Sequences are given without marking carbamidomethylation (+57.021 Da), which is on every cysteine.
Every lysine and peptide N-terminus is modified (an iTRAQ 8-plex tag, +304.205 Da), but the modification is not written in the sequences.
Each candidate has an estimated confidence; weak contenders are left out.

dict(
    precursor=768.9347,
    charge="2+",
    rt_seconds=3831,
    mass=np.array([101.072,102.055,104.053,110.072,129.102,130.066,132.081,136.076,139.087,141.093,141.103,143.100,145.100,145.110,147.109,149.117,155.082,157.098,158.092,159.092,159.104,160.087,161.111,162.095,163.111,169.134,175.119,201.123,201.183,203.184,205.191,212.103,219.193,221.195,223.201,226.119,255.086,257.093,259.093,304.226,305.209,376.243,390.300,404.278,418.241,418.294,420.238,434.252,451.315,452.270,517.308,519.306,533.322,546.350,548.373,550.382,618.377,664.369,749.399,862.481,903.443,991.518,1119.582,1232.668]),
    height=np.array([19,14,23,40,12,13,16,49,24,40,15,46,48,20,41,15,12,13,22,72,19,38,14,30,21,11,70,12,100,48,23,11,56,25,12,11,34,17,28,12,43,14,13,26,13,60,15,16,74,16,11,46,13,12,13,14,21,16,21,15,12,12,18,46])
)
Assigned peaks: y1 (175.119); b1 (418.294); y1-NH3 (158.092); y7 (749.399); imm Q (101.072); y10 (1119.582); y8 (862.481); imm E (102.055); a1 (390.300); b2 (546.350); y9 (991.518)
Top hit: LQEIGLGAFER - high, 90%
Molecular formula: C62[13C]7H113N18[15N]O20
Monoisotopic mass: 1535.8614 Da
Mass error: -4.3 ppm
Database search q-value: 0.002
Taxon: Homo sapiens
Neutral mass: 1535.855 Da
Order taken from the database: G5-E10

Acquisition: The sample derives from Homo sapiens. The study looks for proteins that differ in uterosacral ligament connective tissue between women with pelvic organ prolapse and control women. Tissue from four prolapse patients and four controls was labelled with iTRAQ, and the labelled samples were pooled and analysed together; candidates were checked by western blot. Conditions of this sample: material: uterosacral ligament connective tissue. The sample was digested using trypsin. Acquired on Q Exactive.